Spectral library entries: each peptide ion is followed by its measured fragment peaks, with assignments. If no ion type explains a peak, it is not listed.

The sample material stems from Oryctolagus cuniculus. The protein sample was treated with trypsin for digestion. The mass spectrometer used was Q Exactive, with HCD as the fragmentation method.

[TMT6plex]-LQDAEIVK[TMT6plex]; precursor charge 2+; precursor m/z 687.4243
> 102.055 17 [imm(E)]
> 201.088 32 [internal AE]
> 230.170 1000 [whole tag]
> 315.259 253 [a1]
> 316.114 42 [internal DAE]
> 343.254 317 [b1]
> 376.276 402 [y1]
> 443.319 43 [a2]
> 444.172 52 [internal QDAE]
> 471.313 125 [b2]
> 475.344 245 [y2]
> 586.340 475 [b3]
> 588.428 160 [y3]
> 657.376 99 [b4]
> 678.412 29 [precursor-H2O(2+)]
> 717.471 68 [y4]
> 758.423 105 [a5]
> 786.419 472 [b5]
> 788.507 226 [y5]
> 871.508 35 [a6]
> 881.493 20 [b6-H2O]
> 899.502 202 [b6]
> 903.536 102 [y6]
> 970.580 34 [a7]
> 998.570 118 [b7]
> 1014.567 37 [y7-NH3]
> 1031.596 98 [y7]
Confidence: 0.99

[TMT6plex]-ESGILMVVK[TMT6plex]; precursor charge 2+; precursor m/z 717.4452
> 104.053 66 [imm(M)]
> 217.137 38 [internal LM-CO]
> 230.170 1000 [whole tag]
> 240.133 38 [internal SGI-H2O]
> 245.132 69 [internal LM]
> 258.145 83 [internal SGI]
> 331.217 191 [a1]
> 359.213 416 [b1]
> 371.229 41 [internal SGIL]
> 376.275 611 [y1]
> 418.251 73 [a2]
> 446.244 156 [b2]
> 475.272 49 [a3]
> 475.344 391 [y2]
> 485.256 46 [b3-H2O]
> 503.266 326 [b3]
> 574.413 189 [y3]
> 588.357 304 [a4]
> 616.349 431 [b4]
> 701.438 51 [a5]
> 705.452 245 [y4]
> 708.433 48 [precursor-H2O(2+)]
> 729.434 452 [b5]
> 818.539 129 [y5]
> 860.474 495 [b6]
> 959.543 346 [b7]
> 1058.611 100 [b8]
> 1075.672 114 [y8]
Confidence: 0.99